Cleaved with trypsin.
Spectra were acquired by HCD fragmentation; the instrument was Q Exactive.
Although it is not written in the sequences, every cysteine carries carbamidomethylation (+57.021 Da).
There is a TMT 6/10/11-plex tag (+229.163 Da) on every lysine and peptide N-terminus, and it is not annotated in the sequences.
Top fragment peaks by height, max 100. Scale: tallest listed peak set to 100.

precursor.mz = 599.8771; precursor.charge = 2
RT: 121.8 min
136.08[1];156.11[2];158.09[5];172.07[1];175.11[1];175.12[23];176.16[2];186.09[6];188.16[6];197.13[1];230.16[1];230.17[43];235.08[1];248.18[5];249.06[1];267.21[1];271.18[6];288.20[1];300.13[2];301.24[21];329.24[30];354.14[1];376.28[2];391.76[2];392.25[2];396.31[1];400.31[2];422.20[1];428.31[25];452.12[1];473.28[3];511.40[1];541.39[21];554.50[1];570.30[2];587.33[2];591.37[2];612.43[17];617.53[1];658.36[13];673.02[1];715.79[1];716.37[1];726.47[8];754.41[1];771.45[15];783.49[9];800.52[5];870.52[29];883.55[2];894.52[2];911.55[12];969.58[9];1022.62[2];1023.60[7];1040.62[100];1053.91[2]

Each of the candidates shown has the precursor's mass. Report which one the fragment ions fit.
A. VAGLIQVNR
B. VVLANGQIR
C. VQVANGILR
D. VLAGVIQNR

Answer: B (VVLANGQIR).

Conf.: confident
Fragment annotation:
158.09	y1-NH3
172.07	int. NG
175.12	y1
186.09	int. AN
230.17	cleaved tag
271.18	y2-NH3
288.20	y2
300.13	int. NGQ
301.24	a1
329.24	b1
400.31	a2
428.31	b2
473.28	y4
541.39	b3
570.30	y5-NH3
587.33	y5
591.37	p-NH3(2+)
612.43	b4
658.36	y6
726.47	b5
754.41	y7-NH3
771.45	y7
783.49	b6
870.52	y8
883.55	a7
894.52	b7-NH3
911.55	b7